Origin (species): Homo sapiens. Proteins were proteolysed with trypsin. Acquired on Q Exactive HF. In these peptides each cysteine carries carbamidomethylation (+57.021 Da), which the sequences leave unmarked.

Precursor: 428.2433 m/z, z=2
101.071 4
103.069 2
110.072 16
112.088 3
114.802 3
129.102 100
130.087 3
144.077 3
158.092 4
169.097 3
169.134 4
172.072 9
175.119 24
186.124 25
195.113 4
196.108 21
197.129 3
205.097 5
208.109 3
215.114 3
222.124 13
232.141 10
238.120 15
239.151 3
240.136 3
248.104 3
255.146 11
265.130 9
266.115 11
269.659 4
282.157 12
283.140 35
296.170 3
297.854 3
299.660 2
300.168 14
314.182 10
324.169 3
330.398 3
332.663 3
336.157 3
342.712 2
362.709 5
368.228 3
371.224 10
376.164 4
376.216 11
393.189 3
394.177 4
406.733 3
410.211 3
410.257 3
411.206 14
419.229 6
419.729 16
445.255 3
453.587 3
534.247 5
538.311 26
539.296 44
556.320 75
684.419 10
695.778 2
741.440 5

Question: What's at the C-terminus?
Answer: Arginine, i.e. R.

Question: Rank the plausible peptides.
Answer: NGKQPVGR
Chance of being right: 0.98

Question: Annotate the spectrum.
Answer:
101.071 → immonium Q
112.088 → immonium R-NH3
144.077 → a2
158.092 → y1-NH3
169.134 → internal PV-CO
172.072 → b2
175.119 → y1
186.124 → internal GK
197.129 → internal PV
215.114 → y2-NH3
232.141 → y2
282.157 → b3-H2O
283.140 → b3-NH3
300.168 → b3
314.182 → y3-NH3
342.712 → y6++
362.709 → y7-NH3++
371.224 → y7++
410.211 → b4-H2O
419.729 → precursor-NH3++
539.296 → y5-NH3
556.320 → y5
684.419 → y6
741.440 → y7

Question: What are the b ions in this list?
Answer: b2 and b3.